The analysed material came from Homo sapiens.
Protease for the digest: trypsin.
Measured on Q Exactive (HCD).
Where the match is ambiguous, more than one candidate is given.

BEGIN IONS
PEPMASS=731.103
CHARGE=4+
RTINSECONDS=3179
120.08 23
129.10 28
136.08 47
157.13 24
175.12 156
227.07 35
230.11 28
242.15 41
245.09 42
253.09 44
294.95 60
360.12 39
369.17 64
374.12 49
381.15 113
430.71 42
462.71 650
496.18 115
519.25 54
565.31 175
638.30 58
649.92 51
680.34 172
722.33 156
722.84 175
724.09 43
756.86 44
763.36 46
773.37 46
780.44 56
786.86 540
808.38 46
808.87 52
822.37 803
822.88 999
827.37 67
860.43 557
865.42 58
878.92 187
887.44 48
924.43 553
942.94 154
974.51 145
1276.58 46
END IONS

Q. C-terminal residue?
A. The residue is arginine (R).

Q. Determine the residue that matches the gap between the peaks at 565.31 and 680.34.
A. Gap of 115.03 observed, consistent with residue mass 115.03 for aspartate (D).

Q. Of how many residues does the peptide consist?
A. Length: 24 residues.

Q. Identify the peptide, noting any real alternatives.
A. DQHDTFFLRDPAEALQLPM[Oxidation]DYVQR, near certain, 99%

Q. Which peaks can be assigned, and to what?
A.
175.12: y1
565.31: y4
680.34: y5
827.37: y6
924.43: y7
462.71: y7(2+)
519.25: y8(2+)
381.15: b3
496.18: b4
638.30: b10(2+)
722.33: b12(2+)
786.86: b13(2+)
822.37: b14(2+)
878.92: b15(2+)
942.94: b16(2+)
860.43: y7-64
430.71: y7-64(2+)
227.07: b2-17
242.15: internal LQ
245.09: internal PM[Oxidation]
253.09: internal HD
360.12: internal PM[Oxidation]D
369.17: internal PAEA
120.08: imm. F
136.08: imm. Y
722.84: b12(2+) isotope
822.88: b14(2+) isotope

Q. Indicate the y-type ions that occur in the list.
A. y1, y4, y5, y6, y7 and y8.

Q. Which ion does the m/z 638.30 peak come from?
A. m/z 638.30 is identified as b10(2+), representing the first 10 residues (DQHDTFFLRD), charge 2+.

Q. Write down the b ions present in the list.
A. b3, b4, b10, b12, b13, b14, b15 and b16.